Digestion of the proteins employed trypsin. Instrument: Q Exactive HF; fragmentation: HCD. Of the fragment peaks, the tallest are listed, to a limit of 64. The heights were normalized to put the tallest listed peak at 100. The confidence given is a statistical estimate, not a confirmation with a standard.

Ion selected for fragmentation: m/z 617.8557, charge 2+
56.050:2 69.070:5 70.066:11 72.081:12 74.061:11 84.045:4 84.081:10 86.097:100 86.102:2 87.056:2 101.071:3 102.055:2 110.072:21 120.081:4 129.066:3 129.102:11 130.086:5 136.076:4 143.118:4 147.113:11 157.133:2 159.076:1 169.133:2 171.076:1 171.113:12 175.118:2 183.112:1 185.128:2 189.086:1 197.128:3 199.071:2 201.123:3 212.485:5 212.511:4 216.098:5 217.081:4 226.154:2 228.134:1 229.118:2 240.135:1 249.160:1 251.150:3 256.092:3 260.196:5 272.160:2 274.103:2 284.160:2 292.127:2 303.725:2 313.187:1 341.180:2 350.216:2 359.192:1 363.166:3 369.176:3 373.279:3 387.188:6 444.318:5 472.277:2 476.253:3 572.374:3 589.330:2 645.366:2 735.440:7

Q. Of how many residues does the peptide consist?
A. Residues: 11.

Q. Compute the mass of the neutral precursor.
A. The m/z less the proton mass (1.00728), all multiplied by 2, is 1233.697 Da.

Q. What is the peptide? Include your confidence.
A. IGTDIYQALIK (prob. 99%)

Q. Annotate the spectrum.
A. imm. T 74.061, imm. Q-NH3 84.045, imm. K-NH3 84.081, imm. L/I 86.097, imm. Q 101.071, y1-H2O 129.102, y1-NH3 130.086, imm. Y 136.076, a2 143.118, y1 147.113, internal AL-CO 157.133, internal GT 159.076, b2 171.113, internal AL 185.128, internal TD-CO 189.086, internal TD-H2O 199.071, internal DI-CO 201.123, internal TD 217.081, internal DI 229.118, internal GTD-H2O 256.092, y2 260.196, b3 272.160, internal GTD 274.103, internal YQ 292.127, internal QAL 313.187, a4 359.192, internal YQA 363.166, b4-H2O 369.176, y3 373.279, b4 387.188, y4 444.318, internal IYQA 476.253, y5 572.374, y6 735.440

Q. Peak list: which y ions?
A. y1, y2, y3, y4, y5 and y6.

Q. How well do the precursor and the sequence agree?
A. Expected m/z 617.8557; deviation 0.0 ppm.